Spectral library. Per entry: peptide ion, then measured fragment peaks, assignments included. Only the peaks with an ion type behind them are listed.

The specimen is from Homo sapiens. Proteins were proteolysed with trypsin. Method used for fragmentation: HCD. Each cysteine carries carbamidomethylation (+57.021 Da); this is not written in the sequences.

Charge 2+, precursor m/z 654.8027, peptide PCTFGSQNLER
101.071	61	Q immonium
102.055	132	E immonium
120.081	118	F immonium
133.044	48	C(cam) immonium
175.119	370	y1
216.099	48	SQ internal
230.095	381	a2
258.090	793	b2
262.085	56	CT internal
304.162	50	y2
359.138	323	b3
478.209	64	a4
506.208	51	b4
517.252	125	y9-H2O 2+
531.284	43	y4
597.274	42	y10-H2O 2+
606.276	133	y10 2+
645.799	329	precursor-H2O 2+
659.342	67	y5
746.376	178	y6
803.401	703	y7
950.471	535	y8
1051.517	999	y9
1211.539	326	y10
Probability correct: 99%

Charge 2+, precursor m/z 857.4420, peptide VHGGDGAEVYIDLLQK
129.102	341	y1-H2O
130.086	173	y1-NH3
136.076	459	Y immonium
147.112	239	y1
201.123	119	EV-CO internal
209.140	240	a2
229.119	87	EV internal
237.135	999	b2
242.150	131	LQ internal
252.109	207	HGG internal
257.161	169	y2-H2O
258.145	430	y2-NH3
275.171	178	y2
294.155	136	b3
367.132	43	HGGD internal
388.254	152	y3
392.180	104	EVY internal
466.202	106	b5
501.336	130	y4
594.263	106	b7
616.370	146	y5
723.302	182	b8
807.908	41	y15 2+
822.368	228	b9
892.503	112	y7
985.431	112	b10
991.585	45	y8
1213.544	184	b12
1248.698	69	y11
1326.618	81	b13
1439.693	43	b14
1477.758	239	y14
Probability correct: 99%